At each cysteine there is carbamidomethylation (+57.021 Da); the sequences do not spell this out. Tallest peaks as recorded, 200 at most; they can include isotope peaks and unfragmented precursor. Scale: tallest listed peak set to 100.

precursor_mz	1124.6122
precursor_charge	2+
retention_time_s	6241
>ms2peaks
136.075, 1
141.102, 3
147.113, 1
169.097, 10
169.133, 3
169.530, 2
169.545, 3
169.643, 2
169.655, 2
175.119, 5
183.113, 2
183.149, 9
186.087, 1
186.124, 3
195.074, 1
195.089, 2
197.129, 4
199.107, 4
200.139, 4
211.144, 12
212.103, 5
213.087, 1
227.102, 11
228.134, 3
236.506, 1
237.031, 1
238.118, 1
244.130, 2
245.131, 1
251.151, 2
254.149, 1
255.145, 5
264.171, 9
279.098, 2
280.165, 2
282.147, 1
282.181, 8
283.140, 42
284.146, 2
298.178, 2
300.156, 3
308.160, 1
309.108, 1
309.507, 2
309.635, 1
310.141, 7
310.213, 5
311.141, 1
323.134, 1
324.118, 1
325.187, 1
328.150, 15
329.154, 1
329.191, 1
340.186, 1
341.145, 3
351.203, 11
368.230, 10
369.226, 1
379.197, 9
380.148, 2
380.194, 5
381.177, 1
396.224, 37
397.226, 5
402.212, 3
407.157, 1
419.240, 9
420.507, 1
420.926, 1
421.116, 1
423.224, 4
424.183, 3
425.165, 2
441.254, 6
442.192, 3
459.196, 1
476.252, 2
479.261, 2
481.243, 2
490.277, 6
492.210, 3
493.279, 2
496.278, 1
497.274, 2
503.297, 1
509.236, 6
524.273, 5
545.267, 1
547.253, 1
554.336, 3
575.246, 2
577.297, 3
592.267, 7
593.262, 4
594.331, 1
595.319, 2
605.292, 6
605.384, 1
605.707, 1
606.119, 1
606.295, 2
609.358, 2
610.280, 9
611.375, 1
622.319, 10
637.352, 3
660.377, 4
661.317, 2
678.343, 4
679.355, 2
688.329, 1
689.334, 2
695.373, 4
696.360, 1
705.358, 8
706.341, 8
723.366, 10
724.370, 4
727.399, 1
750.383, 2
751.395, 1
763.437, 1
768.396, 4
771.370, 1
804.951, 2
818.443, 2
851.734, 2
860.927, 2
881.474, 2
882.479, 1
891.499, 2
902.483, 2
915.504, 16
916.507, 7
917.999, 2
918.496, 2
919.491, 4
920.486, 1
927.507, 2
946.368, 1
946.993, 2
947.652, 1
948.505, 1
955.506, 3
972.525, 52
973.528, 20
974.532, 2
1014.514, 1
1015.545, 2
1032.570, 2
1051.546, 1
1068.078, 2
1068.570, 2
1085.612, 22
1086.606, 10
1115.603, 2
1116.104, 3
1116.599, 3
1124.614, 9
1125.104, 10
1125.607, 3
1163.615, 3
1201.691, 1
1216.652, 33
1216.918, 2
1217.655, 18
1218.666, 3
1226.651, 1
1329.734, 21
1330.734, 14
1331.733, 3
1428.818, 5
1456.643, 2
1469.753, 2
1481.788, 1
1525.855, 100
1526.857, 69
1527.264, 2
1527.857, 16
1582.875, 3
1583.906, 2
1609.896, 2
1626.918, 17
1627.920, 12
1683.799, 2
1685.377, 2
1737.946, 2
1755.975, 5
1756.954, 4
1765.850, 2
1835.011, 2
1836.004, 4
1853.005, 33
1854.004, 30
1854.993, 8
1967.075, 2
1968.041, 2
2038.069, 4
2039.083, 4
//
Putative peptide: LPANPETPVIMIGPGTGIAPFR, near certain
PTMs: none
Calculated mass: 2247.2086 Da
Mass error: +0.6 ppm
Explained intensity: 77%
Observed mass: 2247.210 Da
Residues whose order the peaks leave open: P8-V9, P14-T16, G17-I18, P20-F21
Peaks accounted for: y1 at 175.119; y3 at 419.240; y4 at 490.277; y6 at 660.377; y9 at 915.504; y10 at 972.525; y11 at 1085.612; y12 at 1216.652; y13 at 1329.734; y15 at 1525.855; y15(2+) at 763.437; y18 at 1853.005; y20 at 2038.069; y21(2+) at 1068.078; b2 at 211.144; b3 at 282.181; b4 at 396.224; b5 at 493.279; b6 at 622.319; b7 at 723.366; b9 at 919.491; b10 at 1032.570; b11 at 1163.615; y3-17 at 402.212; y10-17 at 955.506; y16-18(2+) at 804.951; y17-18 at 1737.946; y18-18(2+) at 917.999; b3-18 at 264.171; b4-17 at 379.197; b5-17 at 476.252; b6-17 at 605.292; b7-18 at 705.358; b7-17 at 706.341; b10-17 at 1015.545; a2 at 183.149; a4 at 368.230; a7 at 695.373; a9 at 891.499; precursor-18(2+) at 1115.603; precursor-17(2+) at 1116.104; precursor(2+) at 1124.614; internal PA-28 at 141.102; internal PA at 169.097; internal PV-28 at 169.133; internal AN at 186.087; internal PV at 197.129; internal TP at 199.107; internal NP at 212.103; internal PE at 227.102; internal IM at 245.131; internal TPV-18 at 280.165; internal PAN at 283.140; internal TPV at 298.178; internal PET-18 at 310.141; internal PVI at 310.213; internal NPE-18 at 323.134; internal IGPG at 325.187; internal PET at 328.150; internal NPE at 341.145; internal PANP at 380.194; internal PVIM at 441.254; internal NPET at 442.192; internal PGTGIA at 497.274; internal PANPE at 509.236; internal PETPV at 524.273; internal PVIMI at 554.336; internal PANPET at 610.280; internal PETPVI at 637.352; internal PAN isotope at 284.146; internal PET-18 isotope at 311.141; internal PET isotope at 329.154; b4 isotope at 397.226; b7 isotope at 724.370; y9 isotope at 916.507; y18-18(2+) isotope at 918.496; y10 isotope at 973.528; y10 2nd isotope at 974.532; y11 isotope at 1086.606; precursor-17(2+) isotope at 1116.599; y12 isotope at 1217.655; y12 2nd isotope at 1218.666; y13 isotope at 1330.734; y13 2nd isotope at 1331.733; y15 isotope at 1526.857; y15 2nd isotope at 1527.857; y18 isotope at 1854.004; y18 2nd isotope at 1854.993; y20 isotope at 2039.083

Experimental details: Digest: trypsin. Instrument: Q Exactive (fragmentation by HCD).